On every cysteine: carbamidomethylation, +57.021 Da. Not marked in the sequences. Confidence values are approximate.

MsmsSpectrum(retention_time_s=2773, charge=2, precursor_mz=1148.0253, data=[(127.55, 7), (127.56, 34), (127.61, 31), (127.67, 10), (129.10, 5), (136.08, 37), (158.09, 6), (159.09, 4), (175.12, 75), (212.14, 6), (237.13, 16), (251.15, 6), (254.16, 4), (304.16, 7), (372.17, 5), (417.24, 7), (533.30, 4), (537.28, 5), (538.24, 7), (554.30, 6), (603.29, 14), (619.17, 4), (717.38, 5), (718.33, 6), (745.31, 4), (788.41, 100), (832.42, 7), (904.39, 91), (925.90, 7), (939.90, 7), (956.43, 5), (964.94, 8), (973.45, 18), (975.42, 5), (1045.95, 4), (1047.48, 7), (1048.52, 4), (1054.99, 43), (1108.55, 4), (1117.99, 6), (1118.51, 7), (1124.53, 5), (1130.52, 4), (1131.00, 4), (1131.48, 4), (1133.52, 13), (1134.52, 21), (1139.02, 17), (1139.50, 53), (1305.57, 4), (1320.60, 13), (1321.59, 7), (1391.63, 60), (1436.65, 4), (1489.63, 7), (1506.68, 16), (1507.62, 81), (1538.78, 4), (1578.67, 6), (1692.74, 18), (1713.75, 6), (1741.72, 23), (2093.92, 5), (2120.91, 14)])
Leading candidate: GEYPRWDAWSGSN[Deamidated]AYHIER
Confidence in the match: 0.99
Other candidates: none found
Mods: deamidation on N13; Elemental formula: C103H139N29O32; Error: +9.6 ppm; Matched intensity: 77%; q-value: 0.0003
Ion assignments: [(175.12, "y1"), (304.16, "y2"), (417.24, "y3"), (554.30, "y4"), (788.41, "y6"), (1047.48, "y9"), (1134.52, "y10"), (1320.60, "y11"), (1391.63, "y12"), (1506.68, "y13"), (1692.74, "y14"), (973.45, "y16^2"), (1054.99, "y17^2"), (603.29, "b5"), (904.39, "b7"), (975.42, "b8"), (1305.57, "b11"), (1507.62, "b13"), (1578.67, "b14"), (1741.72, "b15"), (939.90, "b16^2"), (2120.91, "b18"), (158.09, "y1-NH3"), (537.28, "y4-NH3"), (964.94, "y16-NH3^2"), (1489.63, "b13-H2O"), (745.31, "b13-H2O^2"), (1139.02, "p-H2O^2"), (1139.50, "p-NH3^2"), (251.15, "internal-HI"), (254.16, "internal-PR"), (372.17, "internal-AYH"), (136.08, "imm Y"), (159.09, "imm W")]

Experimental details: Sample from Homo sapiens. Sample details: material: lens fiber cells; extract: urea-insoluble fraction; lens region: outer nucleus. The peptides come from proteins digested with trypsin. Spectra from Q Exactive, fragmentation method HCD.